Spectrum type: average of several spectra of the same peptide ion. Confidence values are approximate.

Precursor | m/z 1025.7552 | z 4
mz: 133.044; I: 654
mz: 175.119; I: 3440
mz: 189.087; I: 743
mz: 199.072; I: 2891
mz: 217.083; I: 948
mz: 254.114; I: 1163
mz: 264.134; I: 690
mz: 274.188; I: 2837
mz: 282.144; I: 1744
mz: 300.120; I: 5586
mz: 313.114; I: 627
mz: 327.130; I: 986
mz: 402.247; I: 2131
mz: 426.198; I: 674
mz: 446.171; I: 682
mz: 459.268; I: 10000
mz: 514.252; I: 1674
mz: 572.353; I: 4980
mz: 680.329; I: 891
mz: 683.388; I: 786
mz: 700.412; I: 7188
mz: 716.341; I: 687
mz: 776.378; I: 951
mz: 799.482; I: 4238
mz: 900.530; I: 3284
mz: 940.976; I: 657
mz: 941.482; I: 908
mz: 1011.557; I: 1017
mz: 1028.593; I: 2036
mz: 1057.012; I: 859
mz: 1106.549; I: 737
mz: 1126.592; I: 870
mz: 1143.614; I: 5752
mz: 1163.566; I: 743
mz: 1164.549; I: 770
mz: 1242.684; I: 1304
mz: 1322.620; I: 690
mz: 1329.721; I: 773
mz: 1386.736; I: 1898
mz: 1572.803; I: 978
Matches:
* DTTPTTVN(+0.98)GGTVHFKGEVVNAAC(+57.02)AVDAGSVDQTVQLGQVR [leaning]
* DTTPTTVNGGTVHFKGEVVN(+0.98)AAC(+57.02)AVDAGSVDQTVQLGQVR [doubtful]
The doubt is over which residue is modified.
Assigned peaks (best match): imm(C(cam)) 133.04 | y1+ 175.12 | a2+ 189.09 | b2-H2O+ 199.07 | b2+ 217.08 | y2+ 274.19 | b3-H2O+ 300.12 | y3+ 402.25 | C(+57.02)AVD internal 446.17 | y4+ 459.27 | PTTVN(+0.98) internal 514.25 | y5+ 572.35 | y6-NH3+ 683.39 | y6+ 700.41 | y7+ 799.48 | y8+ 900.53 | y9-NH3+ 1011.56 | y9+ 1028.59 | y10-NH3+ 1126.59 | y10+ 1143.61 | y11+ 1242.68 | y12+ 1329.72 | y13+ 1386.74 | y15+ 1572.80

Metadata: Sample: Escherichia coli. Fragmentation was done with HCD.